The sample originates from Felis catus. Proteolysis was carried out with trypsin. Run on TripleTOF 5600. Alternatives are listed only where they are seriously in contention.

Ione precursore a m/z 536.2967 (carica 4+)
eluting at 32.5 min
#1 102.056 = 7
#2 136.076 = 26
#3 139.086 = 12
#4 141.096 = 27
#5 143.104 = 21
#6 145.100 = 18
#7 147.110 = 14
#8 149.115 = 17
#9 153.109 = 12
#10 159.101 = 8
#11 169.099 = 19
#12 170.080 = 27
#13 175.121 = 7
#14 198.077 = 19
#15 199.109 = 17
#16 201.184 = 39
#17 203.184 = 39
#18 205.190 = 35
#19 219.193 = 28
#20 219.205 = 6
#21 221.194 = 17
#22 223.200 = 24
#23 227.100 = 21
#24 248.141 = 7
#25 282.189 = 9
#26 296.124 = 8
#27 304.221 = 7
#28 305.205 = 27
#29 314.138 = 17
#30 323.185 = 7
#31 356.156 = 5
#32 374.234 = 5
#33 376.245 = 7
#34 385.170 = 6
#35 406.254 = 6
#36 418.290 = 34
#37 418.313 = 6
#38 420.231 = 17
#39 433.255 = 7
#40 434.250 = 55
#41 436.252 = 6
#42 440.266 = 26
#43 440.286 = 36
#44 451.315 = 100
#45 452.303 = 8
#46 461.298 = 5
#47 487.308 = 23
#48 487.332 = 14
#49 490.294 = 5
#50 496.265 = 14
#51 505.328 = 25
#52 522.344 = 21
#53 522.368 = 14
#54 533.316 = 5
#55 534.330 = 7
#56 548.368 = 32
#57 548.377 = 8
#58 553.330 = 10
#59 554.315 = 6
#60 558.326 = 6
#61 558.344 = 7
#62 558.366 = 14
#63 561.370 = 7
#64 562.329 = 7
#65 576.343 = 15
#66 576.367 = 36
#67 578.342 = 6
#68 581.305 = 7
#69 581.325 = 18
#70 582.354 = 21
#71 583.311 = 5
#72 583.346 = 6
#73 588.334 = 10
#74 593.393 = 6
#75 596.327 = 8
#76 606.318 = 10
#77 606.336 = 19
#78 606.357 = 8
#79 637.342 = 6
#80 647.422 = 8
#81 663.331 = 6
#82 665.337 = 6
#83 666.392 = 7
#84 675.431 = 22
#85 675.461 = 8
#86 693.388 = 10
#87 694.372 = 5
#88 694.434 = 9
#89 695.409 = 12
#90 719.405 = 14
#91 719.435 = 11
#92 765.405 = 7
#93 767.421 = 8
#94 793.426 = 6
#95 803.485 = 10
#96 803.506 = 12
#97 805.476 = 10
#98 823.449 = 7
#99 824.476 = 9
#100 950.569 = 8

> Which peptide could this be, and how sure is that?
[iTRAQ8plex]-ISAVQFPESANTAAK[iTRAQ8plex] (confidence 90%)

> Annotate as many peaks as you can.
ion	m/z
y1+	451.315
y3+	593.393
y4+	694.434
y6++	440.266
b1+	418.290
b2+	505.328
b3+	576.367
b4+	675.431
b5+	803.485
b6+	950.569
b3-H2O+	558.366
a3+	548.368
int. PESA	385.170
immonium E	102.056

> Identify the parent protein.
Phosphodiesterase (PDE3A, A0ABI7YEY2), residues 545 to 559.

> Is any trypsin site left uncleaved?
Missed sites: 0.

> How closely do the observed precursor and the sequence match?
The error is -17.0 ppm, given a calculated m/z of 536.3058.